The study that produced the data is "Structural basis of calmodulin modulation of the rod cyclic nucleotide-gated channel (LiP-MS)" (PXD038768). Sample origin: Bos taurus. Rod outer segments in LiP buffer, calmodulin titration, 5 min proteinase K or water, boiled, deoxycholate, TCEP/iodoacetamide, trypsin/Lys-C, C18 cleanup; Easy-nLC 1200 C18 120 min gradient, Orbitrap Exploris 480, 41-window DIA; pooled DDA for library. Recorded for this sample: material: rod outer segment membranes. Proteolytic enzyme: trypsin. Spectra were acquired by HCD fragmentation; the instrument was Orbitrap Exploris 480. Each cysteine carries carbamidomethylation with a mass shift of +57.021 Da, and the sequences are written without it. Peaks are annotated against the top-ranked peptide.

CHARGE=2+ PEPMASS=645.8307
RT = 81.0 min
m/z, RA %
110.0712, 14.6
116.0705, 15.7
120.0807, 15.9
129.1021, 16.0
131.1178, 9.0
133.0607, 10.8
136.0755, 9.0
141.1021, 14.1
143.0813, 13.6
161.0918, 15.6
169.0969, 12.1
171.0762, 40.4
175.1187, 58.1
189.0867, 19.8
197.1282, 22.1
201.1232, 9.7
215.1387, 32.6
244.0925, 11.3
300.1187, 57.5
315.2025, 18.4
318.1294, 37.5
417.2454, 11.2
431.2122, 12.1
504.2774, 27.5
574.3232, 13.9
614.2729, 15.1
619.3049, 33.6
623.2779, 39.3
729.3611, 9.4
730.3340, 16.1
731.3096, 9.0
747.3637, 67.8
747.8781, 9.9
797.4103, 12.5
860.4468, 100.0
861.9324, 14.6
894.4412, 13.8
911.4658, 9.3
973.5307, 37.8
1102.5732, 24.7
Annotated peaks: y1 at 175.1187; y4 at 504.2774; y5 at 619.3049; y6 at 747.3637; y7 at 860.4468; y8 at 973.5307; y9 at 1102.5732; b2 at 189.0867; b3 at 318.1294; b4 at 431.2122; y6-NH3 at 730.3340; b2-H2O at 171.0762; b3-H2O at 300.1187; a2 at 161.0918; internal LT-H2O at 197.1282; internal LT at 215.1387; internal QD at 244.0925
Possible peptides:
1) STEILQDLTDR (confident)
Modifications: none; Formula: C53H91N15O22; Precursor mass error: +0.4 ppm; Cleavages seen: 7 of 10; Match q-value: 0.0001; Protein match: Retinal-specific phospholipid-transporting ATPase ABCA4 (ABCA4, F1MWM0); Organism: Bos taurus; Observed mass: 1289.647 Da